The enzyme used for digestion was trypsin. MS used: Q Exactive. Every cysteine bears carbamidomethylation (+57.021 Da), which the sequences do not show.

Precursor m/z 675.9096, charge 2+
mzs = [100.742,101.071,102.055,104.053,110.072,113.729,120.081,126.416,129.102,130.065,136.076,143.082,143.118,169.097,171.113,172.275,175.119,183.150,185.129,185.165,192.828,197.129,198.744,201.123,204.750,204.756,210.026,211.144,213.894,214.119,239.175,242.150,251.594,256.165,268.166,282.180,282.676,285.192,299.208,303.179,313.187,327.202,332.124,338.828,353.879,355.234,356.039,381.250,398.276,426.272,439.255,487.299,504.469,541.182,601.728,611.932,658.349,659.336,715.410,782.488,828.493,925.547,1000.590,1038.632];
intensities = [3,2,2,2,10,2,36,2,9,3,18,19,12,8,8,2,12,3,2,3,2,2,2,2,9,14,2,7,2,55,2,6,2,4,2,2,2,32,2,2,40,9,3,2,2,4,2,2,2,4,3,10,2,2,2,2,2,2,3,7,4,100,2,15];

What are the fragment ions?
175.119 is y1 | 303.179 is y2 | 487.299 is y4 | 715.410 is y6 | 828.493 is y7 | 925.547 is y8 | 1038.632 is y9 | 143.082 is b2 | 214.119 is b3 | 313.187 is b4 | 426.272 is b5 | 285.192 is a4 | 398.276 is a5 | 143.118 is int. AV-28 | 171.113 is int. AV | 183.150 is int. IP-28 | 185.129 is int. LA | 211.144 is int. IP | 242.150 is int. AAV | 355.234 is int. AAVI | 381.250 is int. AVIP | 439.255 is int. PLLD | 101.071 is immonium Q

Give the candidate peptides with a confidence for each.
AAAVIPLLDLAQR
ID confidence: very strong

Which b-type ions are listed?
b2, b3, b4 and b5.

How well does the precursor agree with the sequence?
Calculated m/z: 675.9088; error: +1.2 ppm.

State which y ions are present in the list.
y1, y2, y4, y6, y7, y8 and y9.

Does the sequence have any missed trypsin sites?
There are none.